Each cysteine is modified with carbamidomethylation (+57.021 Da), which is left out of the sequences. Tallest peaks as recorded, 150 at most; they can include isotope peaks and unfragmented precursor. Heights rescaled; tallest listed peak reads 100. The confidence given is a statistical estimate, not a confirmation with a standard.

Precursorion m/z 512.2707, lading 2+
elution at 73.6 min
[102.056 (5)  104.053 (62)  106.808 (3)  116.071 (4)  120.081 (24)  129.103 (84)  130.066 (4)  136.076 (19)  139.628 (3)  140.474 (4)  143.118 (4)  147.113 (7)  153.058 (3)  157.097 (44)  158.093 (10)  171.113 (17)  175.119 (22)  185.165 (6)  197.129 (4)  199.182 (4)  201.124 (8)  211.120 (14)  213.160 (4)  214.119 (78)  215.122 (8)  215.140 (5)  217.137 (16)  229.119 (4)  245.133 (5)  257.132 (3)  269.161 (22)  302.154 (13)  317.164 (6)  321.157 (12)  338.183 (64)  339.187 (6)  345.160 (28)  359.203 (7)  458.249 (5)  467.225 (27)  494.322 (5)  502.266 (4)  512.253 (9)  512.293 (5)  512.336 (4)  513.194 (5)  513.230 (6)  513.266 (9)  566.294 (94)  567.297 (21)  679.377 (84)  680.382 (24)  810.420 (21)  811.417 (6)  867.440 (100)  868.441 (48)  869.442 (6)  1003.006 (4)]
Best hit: (carb)-LGMIVEYR 90%
PTMs: carbamylation on the N-terminus; Molecular formula: C45H74N12O13S; Monoisotopic mass: 1022.5219 Da; Precursor mass error: +4.8 ppm; Share of listed intensity explained: 84%; Source protein: 14-3-3-like protein (LOC116304787, A0A6P8IWK4); Neutral mass: 1022.527 Da; Residues whose order the peaks leave open: none
Matched peaks: 102.056 = imm E, 104.053 = imm M, 129.103 = a_1, 136.076 = imm Y, 157.097 = b_1, 158.093 = y_1-NH3, 175.119 = y_1, 185.165 = internal IV-CO, 201.124 = internal VE-CO, 213.160 = internal IV, 214.119 = b_2, 215.122 = b_2 isotope, 217.137 = internal MI-CO, 229.119 = internal VE, 245.133 = internal MI, 302.154 = internal GMI, 317.164 = a_3, 321.157 = y_2-NH3, 338.183 = y_2, 339.187 = y_2 isotope, 345.160 = b_3, 458.249 = b_4, 467.225 = y_3, 566.294 = y_4, 567.297 = y_4 isotope, 679.377 = y_5, 680.382 = y_5 isotope, 810.420 = y_6, 811.417 = y_6 isotope, 867.440 = y_7, 868.441 = y_7 isotope, 869.442 = y_7 2nd isotope

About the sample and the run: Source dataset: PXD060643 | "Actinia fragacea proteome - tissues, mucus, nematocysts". Derived from Actinia fragacea. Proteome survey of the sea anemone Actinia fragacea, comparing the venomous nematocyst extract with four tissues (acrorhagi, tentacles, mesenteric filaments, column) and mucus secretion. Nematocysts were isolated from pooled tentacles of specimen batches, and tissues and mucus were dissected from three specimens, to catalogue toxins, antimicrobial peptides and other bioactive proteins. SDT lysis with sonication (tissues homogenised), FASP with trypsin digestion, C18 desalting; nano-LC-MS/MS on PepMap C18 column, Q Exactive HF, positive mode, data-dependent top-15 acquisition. The sample: extract: SDT buffer protein extract, trypsin digest. Protease for the digest: trypsin. Run on Q Exactive HF, fragmented with HCD.